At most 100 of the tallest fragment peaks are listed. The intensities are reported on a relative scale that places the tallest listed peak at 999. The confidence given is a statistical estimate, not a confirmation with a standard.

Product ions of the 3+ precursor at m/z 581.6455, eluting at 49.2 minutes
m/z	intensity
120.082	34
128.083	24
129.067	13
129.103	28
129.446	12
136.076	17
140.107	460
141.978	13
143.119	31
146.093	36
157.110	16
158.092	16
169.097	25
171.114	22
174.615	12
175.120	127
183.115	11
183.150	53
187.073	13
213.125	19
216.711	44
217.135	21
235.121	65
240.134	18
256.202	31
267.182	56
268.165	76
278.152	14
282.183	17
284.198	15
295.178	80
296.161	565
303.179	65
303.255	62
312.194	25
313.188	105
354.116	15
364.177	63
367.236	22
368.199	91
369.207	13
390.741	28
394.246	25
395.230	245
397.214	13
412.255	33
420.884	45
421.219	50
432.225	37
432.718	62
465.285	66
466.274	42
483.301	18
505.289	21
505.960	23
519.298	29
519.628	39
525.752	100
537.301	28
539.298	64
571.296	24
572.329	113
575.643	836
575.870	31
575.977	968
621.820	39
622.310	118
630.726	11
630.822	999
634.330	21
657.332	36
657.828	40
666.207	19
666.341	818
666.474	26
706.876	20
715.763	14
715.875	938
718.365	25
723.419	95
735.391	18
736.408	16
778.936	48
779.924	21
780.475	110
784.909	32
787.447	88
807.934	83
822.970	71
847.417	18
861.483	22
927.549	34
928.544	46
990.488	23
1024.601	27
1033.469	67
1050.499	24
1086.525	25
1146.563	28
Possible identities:
1. QK[Propionyl]VAPLGEEFREGAR: probable, 90%
Monoisotopic mass: 1741.9111 Da
Matched intensity: 75%
Bond coverage: 10 of 14
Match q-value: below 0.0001
Source protein: Apolipoprotein A-I (APOA1, P15497)
Residues: 140-154
Taxon: Bos taurus
Order not fixed by the main ion series: P5-L6, G7-E8, F10-R11, G13-A14
Annotated peaks: 175.120 y1+ | 303.179 y3+ | 432.225 y4+ | 735.391 y6+ | 368.199 y6++ | 432.718 y7++ | 1050.499 y9+ | 525.752 y9++ | 630.822 y11++ | 666.341 y12++ | 715.875 y13++ | 807.934 y14++ | 313.188 b2+ | 412.255 b3+ | 784.909 b14++ | 157.110 y1-H2O+ | 158.092 y1-NH3+ | 571.296 y5-NH3+ | 718.365 y6-NH3+ | 847.417 y7-NH3+ | 1033.469 y9-NH3+ | 1146.563 y10-NH3+ | 621.820 y11-H2O++ | 622.310 y11-NH3++ | 657.332 y12-H2O++ | 657.828 y12-NH3++ | 706.876 y13-H2O++ | 295.178 b2-H2O+ | 296.161 b2-NH3+ | 394.246 b3-H2O+ | 395.230 b3-NH3+ | 465.285 b4-H2O+ | 861.483 b8-H2O+ | 575.643 parent-H2O+++ | 575.977 parent-NH3+++ | 129.067 internal GA | 143.119 internal VA-CO | 169.097 internal AP | 171.114 internal VA | 187.073 internal GE | 256.202 internal K[Propionyl]V-CO | 268.165 internal VAP | 282.183 internal APL | 284.198 internal K[Propionyl]V | 120.082 F immonium

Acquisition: Source organism: Homo sapiens. The study asks how pediatric glioma histone H3.3 mutations (K27M, G34R, G34V) affect histone modifications alongside aberrant DNA repair. U2OS cells expressing SNAP-tagged wild-type or mutant H3.3 were extracted, and histone bands were profiled for post-translational modifications by label-free LC-MS/MS, with solvent blanks included. The sample: strain: U2OS; material: cells (histone gel bands from total extract). The proteins underwent trypsin digestion. The instrument in this experiment was Q Exactive HF; ions were fragmented by HCD.